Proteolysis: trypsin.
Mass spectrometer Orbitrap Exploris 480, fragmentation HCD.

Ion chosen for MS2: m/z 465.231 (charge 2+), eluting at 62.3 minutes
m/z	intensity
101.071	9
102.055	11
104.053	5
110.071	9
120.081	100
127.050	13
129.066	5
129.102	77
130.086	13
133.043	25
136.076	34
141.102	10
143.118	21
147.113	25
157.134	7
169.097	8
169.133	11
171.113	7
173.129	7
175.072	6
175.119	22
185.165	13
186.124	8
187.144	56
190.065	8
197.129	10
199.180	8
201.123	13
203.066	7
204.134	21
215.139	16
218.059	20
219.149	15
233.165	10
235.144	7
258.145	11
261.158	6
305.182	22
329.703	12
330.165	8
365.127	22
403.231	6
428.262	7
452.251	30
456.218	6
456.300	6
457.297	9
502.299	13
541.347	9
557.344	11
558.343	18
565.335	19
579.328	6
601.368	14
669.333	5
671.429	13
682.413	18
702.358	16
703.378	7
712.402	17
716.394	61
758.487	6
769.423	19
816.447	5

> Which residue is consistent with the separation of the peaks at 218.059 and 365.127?
The gap equals 147.068 and corresponds to phenylalanine (F), which has a residue mass of 147.068.

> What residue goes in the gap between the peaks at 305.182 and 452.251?
That is a gap of 147.069, so it matches phenylalanine (F) (residue mass 147.068).

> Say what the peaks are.
120.081 [F immonium], 129.102 [y1-H2O], 130.086 [y1-NH3], 133.043 [a1], 147.113 [y1], 186.124 [y2-H2O], 190.065 [a2], 204.134 [y2], 218.059 [b2], 305.182 [y3], 365.127 [b3], 452.251 [y4], 565.335 [y5], 712.402 [y6], 769.423 [y7]

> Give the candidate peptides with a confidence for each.
C[+57.0215]GFIFTGK - 99%

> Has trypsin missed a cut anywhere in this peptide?
Missed cleavages: none.

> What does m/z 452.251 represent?
mz=452.251; ion=y4; description=the last 4 residues (FTGK), charge 1+

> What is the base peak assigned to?
The annotation at m/z 120.081 is F immonium, which stands for the immonium ion of phenylalanine.